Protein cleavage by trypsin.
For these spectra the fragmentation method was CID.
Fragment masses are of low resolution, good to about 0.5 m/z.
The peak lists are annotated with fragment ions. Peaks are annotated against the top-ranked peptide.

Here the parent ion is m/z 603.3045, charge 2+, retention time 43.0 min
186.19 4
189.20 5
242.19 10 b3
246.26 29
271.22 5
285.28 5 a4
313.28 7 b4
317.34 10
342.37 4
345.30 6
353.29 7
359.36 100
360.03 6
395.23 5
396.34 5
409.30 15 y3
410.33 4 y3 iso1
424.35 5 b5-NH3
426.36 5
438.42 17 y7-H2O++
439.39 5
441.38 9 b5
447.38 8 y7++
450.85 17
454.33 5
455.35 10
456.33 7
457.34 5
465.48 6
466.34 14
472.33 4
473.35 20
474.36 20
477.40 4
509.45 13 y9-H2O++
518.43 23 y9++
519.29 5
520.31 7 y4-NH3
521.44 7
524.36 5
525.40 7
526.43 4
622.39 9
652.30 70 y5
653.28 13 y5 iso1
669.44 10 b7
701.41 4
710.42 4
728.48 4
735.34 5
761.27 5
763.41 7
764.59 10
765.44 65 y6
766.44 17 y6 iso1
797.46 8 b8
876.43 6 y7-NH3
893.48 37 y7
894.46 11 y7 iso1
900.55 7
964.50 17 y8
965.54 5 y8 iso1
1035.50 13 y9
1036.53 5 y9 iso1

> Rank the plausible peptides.
VAAAQLDQSM[+15.9949]R
Conf.: probable, 90%